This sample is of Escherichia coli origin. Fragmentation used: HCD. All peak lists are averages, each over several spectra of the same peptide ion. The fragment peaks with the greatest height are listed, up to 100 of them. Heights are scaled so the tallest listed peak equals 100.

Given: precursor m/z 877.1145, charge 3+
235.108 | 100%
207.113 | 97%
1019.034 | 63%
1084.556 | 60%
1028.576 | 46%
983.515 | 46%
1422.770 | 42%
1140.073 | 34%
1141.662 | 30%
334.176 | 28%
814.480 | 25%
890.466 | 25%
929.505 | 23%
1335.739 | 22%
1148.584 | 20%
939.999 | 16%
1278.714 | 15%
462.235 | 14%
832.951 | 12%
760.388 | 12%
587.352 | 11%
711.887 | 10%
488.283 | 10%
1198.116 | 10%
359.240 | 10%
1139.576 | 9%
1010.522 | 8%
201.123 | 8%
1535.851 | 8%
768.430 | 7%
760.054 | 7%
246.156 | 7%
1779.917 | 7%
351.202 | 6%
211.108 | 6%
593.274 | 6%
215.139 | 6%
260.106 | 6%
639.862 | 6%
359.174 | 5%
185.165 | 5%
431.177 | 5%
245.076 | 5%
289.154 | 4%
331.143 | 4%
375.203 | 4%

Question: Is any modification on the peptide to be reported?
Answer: No modifications to list.

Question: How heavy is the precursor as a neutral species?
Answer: Take the m/z, subtract 1.00728, multiply what remains by 3, and you get 2628.322 Da.

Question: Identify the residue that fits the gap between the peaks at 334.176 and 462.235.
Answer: The residue mass of glutamine (Q) is 128.059, which matches the gap of 128.059.

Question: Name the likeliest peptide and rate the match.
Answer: SFVQMASVDEISGHIVDNIVELAR
Confidence in the match: 0.99

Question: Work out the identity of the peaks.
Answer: 246.156 (y(2)) | 359.240 (y(3)) | 488.283 (y(4)) | 587.352 (y(5)) | 814.480 (y(7)) | 929.505 (y(8)) | 1028.576 (y(9)) | 1141.662 (y(10)) | 1278.714 (y(11)) | 639.862 (y(11)++) | 1335.739 (y(12)) | 1422.770 (y(13)) | 711.887 (y(13)++) | 1535.851 (y(14)) | 768.430 (y(14)++) | 832.951 (y(15)++) | 1779.917 (y(16)) | 890.466 (y(16)++) | 939.999 (y(17)++) | 983.515 (y(18)++) | 1019.034 (y(19)++) | 1084.556 (y(20)++) | 1148.584 (y(21)++) | 1198.116 (y(22)++) | 235.108 (b(2)) | 334.176 (b(3)) | 462.235 (b(4)) | 593.274 (b(5)) | 1010.522 (y(19)-NH3++) | 1139.576 (y(21)-H2O++) | 1140.073 (y(21)-NH3++) | 207.113 (a(2)) | 201.123 (int. IS) | 245.076 (int. DE) | 260.106 (int. QM) | 331.143 (int. QMA) | 359.174 (int. VQM) | 375.203 (int. FVQ) | 431.177 (int. SVDE)

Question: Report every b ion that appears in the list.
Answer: b2, b3, b4 and b5.

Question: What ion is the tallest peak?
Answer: m/z: 235.108 | Ion: b(2) | Description: the first 2 residues (SF), charge 1+

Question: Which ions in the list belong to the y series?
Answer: y2, y3, y4, y5, y7, y8, y9, y10, y11, y12, y13, y14, y15, y16, y17, y18, y19, y20, y21 and y22.

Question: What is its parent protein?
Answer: Cyclic di-GMP phosphodiesterase PdeL (pdeL, P21514), residues 287 to 310.